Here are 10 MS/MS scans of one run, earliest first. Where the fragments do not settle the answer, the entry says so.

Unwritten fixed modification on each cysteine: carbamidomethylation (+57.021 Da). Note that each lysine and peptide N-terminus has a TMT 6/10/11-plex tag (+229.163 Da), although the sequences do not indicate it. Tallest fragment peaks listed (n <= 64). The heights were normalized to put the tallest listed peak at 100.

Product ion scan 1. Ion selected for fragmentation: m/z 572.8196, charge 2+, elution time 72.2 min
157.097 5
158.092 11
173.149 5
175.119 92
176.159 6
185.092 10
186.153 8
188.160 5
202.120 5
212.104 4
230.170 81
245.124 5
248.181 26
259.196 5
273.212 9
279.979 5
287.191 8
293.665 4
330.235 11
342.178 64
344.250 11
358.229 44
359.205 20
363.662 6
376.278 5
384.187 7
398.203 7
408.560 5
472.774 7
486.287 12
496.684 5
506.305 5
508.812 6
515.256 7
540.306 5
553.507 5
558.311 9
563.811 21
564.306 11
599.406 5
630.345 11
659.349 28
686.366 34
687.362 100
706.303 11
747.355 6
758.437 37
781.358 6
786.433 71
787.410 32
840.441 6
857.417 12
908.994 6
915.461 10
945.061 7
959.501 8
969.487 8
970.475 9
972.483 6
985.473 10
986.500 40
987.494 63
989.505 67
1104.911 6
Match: QQGSGVPSR (likely, 65%); or something unlisted (unlikely, 35%)
Identified fragments: int. GV (157.097), y1-NH3 (158.092), y1 (175.119), int. PS (185.092), intact tag (230.170), y2-NH3 (245.124), a1 (330.235), y3-NH3 (342.178), b1 (358.229), y3 (359.205), b2 (486.287), precursor-H2O(2+) (563.811), precursor-NH3(2+) (564.306), b4 (630.345), y7 (659.349), b5 (687.362), a6 (758.437), b6 (786.433), y8 (787.410)

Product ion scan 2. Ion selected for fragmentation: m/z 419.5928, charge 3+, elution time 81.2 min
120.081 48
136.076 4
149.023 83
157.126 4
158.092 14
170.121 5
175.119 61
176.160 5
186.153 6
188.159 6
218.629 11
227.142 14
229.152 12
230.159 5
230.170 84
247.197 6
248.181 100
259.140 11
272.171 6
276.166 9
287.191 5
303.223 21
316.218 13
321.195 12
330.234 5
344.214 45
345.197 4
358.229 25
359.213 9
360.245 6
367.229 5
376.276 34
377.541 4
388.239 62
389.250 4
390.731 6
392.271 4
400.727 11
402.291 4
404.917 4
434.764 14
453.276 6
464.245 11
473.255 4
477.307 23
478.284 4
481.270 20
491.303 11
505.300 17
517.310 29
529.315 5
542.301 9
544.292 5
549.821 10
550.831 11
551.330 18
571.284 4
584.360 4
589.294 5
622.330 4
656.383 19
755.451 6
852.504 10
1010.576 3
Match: GTPVRGAITR (confident, 98%)
Molecular formula: C51[13C]4H98N17[15N]O15; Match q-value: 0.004; Protein: KH domain-containing, RNA-binding, signal transduction-associated protein 1 (KHDRBS1, Q07666); Location: 316-325; Species: Homo sapiens
Identified fragments: y1-NH3 (158.092), y1 (175.119), intact tag (230.170), y2-NH3 (259.140), y2 (276.166), b1 (287.191), a2 (360.245), b2 (388.239), y3 (389.250), b6-NH3(2+) (390.731), b7(2+) (434.764), b8(2+) (491.303), y5 (517.310), b4 (584.360), y6-NH3 (656.383), y7-NH3 (755.451), y8-NH3 (852.504)

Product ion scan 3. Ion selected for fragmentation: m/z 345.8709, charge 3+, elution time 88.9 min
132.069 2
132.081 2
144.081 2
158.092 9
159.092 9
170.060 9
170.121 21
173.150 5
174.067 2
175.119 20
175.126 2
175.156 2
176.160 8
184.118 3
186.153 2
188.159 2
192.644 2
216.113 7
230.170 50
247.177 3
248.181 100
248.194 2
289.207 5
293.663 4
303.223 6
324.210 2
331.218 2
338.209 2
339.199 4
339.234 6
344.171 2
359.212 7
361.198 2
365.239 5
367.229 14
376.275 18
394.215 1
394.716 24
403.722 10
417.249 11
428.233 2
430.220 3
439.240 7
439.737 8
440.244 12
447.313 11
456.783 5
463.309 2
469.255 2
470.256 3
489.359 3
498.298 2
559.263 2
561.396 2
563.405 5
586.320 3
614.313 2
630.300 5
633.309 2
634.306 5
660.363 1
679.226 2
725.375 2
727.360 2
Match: unidentified

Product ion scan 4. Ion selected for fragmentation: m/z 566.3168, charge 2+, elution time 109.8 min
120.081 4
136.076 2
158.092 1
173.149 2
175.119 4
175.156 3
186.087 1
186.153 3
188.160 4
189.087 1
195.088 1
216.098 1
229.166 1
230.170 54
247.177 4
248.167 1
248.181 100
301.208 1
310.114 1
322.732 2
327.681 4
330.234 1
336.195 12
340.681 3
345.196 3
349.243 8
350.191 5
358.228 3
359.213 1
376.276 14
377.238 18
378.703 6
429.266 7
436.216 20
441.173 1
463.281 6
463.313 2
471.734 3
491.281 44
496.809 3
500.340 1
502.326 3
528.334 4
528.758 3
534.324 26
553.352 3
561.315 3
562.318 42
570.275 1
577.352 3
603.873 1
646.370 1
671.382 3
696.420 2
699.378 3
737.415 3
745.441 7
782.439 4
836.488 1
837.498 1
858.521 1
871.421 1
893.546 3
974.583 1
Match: none found

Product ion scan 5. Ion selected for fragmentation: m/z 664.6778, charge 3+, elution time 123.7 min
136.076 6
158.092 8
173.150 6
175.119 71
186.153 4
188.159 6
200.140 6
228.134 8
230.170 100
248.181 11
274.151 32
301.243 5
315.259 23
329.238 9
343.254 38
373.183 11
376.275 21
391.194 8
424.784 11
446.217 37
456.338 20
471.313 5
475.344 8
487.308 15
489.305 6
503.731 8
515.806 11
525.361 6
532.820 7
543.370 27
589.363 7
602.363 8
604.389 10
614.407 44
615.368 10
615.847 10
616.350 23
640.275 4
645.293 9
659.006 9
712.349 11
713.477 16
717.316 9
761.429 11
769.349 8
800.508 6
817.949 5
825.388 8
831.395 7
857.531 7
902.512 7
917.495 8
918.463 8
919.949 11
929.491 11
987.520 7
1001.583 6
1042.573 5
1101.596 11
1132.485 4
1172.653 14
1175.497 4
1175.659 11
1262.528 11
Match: no reliable match

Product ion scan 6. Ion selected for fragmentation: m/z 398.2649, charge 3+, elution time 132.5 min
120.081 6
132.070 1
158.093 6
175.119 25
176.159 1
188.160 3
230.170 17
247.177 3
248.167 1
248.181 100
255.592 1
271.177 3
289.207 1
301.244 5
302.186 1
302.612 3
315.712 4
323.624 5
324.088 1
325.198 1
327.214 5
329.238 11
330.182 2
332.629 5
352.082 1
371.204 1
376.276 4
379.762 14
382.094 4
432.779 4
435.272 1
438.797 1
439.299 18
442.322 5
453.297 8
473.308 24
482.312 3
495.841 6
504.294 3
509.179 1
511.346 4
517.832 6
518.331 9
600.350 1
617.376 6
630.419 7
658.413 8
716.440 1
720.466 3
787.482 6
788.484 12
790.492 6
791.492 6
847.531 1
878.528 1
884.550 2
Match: VLHLRGIR (possible, 60%); or something unlisted (possible, 40%)
Identified fragments: y1-NH3 (158.093), y1 (175.119), intact tag (230.170), y2-NH3 (271.177), a1 (301.244), y3-H2O (327.214), b1 (329.238), y7(2+) (432.779), b2 (442.322), b6(2+) (453.297), y7-NH3 (847.531)

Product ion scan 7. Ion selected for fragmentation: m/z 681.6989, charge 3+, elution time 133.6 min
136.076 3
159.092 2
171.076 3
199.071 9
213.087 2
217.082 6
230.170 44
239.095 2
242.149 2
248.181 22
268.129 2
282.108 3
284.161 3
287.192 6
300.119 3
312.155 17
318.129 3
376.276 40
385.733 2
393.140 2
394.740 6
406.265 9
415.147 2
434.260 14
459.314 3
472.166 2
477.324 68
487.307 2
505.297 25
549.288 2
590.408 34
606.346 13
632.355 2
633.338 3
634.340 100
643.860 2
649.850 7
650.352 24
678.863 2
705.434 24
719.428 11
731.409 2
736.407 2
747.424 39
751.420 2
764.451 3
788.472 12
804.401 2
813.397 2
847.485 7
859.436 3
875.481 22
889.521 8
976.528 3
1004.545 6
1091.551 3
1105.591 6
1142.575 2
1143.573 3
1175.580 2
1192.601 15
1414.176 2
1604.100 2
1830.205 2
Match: unknown

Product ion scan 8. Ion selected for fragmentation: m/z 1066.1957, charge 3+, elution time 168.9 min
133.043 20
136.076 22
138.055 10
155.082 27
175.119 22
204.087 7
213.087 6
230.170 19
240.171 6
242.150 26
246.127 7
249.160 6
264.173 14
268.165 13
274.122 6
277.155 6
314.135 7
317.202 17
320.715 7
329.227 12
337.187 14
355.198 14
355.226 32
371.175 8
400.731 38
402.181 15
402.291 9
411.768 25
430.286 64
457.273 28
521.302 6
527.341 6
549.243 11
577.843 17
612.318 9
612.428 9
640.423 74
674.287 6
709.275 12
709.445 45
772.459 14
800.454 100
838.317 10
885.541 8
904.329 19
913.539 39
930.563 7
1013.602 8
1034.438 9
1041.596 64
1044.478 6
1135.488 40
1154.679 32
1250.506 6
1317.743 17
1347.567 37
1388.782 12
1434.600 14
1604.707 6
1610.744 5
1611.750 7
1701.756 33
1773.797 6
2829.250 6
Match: unassigned

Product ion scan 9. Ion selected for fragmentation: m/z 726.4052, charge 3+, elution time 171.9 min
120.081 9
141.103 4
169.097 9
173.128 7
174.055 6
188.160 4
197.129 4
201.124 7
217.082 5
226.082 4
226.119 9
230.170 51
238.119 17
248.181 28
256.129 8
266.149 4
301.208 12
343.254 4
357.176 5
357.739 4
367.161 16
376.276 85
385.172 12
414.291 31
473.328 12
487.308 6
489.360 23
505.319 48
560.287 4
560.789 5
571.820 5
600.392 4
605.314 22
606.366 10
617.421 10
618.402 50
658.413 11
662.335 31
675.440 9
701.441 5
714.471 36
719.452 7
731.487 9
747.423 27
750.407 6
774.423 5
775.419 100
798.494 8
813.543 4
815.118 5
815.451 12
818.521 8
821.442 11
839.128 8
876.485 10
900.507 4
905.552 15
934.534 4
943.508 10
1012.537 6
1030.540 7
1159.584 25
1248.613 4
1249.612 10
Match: unknown

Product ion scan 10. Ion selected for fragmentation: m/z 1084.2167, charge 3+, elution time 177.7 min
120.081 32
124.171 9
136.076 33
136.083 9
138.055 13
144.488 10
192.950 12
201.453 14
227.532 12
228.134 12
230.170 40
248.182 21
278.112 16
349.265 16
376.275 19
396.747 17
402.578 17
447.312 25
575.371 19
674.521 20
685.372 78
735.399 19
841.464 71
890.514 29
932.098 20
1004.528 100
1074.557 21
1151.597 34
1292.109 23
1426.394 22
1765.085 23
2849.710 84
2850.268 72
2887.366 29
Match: no peptide assigned

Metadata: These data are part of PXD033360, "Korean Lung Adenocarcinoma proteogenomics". The sample material stems from Homo sapiens. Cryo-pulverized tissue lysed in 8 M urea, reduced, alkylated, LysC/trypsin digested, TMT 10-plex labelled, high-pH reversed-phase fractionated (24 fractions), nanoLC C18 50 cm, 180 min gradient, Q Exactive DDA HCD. The sample: material: lung tissue; clinical group: never-smoker lung adenocarcinoma without EGFR or ALK alteration; extract: tryptic peptides, high-pH reversed-phase fraction, global proteome; fraction: 17. Peptides were produced with trypsin as the protease. The peptide ions were fragmented by HCD; the mass spectrometer was Q Exactive.